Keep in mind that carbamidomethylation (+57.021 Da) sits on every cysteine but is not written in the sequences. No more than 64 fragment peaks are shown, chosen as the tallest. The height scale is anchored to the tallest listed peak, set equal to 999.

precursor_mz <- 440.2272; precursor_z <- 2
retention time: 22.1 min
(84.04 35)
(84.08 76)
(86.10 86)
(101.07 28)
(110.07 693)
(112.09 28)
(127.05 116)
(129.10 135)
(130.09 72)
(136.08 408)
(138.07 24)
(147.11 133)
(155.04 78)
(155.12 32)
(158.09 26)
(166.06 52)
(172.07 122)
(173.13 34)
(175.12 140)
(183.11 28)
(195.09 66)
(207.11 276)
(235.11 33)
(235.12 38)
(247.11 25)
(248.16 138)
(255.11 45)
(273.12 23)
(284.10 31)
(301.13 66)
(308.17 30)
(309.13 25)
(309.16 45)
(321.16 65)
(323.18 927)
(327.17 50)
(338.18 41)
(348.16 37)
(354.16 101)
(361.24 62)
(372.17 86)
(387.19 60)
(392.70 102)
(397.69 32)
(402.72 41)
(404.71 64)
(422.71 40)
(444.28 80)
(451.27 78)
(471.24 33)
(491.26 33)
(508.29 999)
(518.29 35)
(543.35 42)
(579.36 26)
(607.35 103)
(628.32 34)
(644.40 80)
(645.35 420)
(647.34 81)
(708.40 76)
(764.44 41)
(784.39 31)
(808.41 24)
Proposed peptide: AYHGLYR (confidence 99%)
Calculated monoisotopic mass: 878.4399 Da
Share of listed intensity explained: 67%
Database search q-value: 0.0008
Cleavage: one end was not made by the enzyme
Explained peaks: y1 at 175.12; y2 at 338.18; y3 at 451.27; y4 at 508.29; y5 at 645.35; y5++ at 323.18; y6 at 808.41; y6++ at 404.71; b2 at 235.11; b3 at 372.17; y1-NH3 at 158.09; y2-NH3 at 321.16; y4-NH3 at 491.26; y5-NH3 at 628.32; b3-H2O at 354.16; a2 at 207.11; int HG at 195.09; int YH at 301.13; int HGL at 308.17; int YHGL at 471.24; imm(L/I) at 86.10; imm(H) at 110.07; imm(R-NH3) at 112.09; imm(Y) at 136.08

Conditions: The material is from Prevotella intermedia ATCC 25611 = DSM 20706. Sample conditions: strain: ATCC 25611. The digestion used trypsin. What were the spectra measured on? Orbitrap Fusion Lumos.